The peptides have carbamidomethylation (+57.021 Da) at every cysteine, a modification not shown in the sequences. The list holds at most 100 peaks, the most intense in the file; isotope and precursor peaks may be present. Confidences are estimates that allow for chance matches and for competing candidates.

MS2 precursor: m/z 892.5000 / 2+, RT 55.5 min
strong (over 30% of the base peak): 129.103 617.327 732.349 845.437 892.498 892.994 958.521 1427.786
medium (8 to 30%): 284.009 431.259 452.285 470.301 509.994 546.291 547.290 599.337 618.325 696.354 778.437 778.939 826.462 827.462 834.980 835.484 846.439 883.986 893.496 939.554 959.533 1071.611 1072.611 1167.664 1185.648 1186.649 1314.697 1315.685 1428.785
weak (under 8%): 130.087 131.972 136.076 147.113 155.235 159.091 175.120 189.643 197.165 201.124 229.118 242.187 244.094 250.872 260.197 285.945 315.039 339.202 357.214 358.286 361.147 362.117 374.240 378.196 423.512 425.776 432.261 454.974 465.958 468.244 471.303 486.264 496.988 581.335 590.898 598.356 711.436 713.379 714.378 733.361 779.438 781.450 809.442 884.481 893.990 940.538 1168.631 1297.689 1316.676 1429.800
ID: DLKLENILLDAN[Deamidated]GNIK
How sure: 90%
Elemental formula: C78H134N20O27; Calculated monoisotopic mass: 1782.9727 Da; Precursor error: +7.1 ppm; Share of listed intensity explained: 87%; Source protein: NUAK family SNF1-like kinase 2 (NUAK2, Q9H093); Organism: Homo sapiens; Order not shown by the fragments: none
Matched peaks:
* 147.113 = y1
* 260.197 = y2
* 374.240 = y3
* 431.259 = y4
* 546.291 = y5
* 617.327 = y6
* 732.349 = y7
* 845.437 = y8
* 958.521 = y9
* 1071.611 = y10
* 1185.648 = y11
* 1314.697 = y12
* 1427.786 = y13
* 778.437 = y14^2+
* 834.980 = y15^2+
* 229.118 = b2
* 357.214 = b3
* 470.301 = b4
* 599.337 = b5
* 713.379 = b6
* 826.462 = b7
* 939.554 = b8
* 1167.664 = b10
* 129.103 = y1-18
* 130.087 = y1-17
* 242.187 = y2-18
* 1168.631 = y11-17
* 339.202 = b3-18
* 452.285 = b4-18
* 581.335 = b5-18
* 696.354 = b6-17
* 809.442 = b7-17
* 201.124 = a2
* 883.986 = p-17^2+
* 892.498 = p^2+
* 244.094 = internal EN
* 432.261 = y4 iso1
* 471.303 = b4 iso1
* 547.290 = y5 iso1
* 618.325 = y6 iso1
* 714.378 = b6 iso1
* 778.939 = y14^2+ iso1
* 779.438 = y14^2+ iso2
* 827.462 = b7 iso1
* 835.484 = y15^2+ iso1
* 846.439 = y8 iso1
* 884.481 = p-17^2+ iso1
* 892.994 = p^2+ iso1
* 893.496 = p^2+ iso2
* 893.990 = p^2+ iso3
* 959.533 = y9 iso1
* 1072.611 = y10 iso1
* 1186.649 = y11 iso1
* 1428.785 = y13 iso1
* 1429.800 = y13 iso2

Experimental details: The origin of the sample is Homo sapiens. For digestion, trypsin was used. Precursors were fragmented using HCD.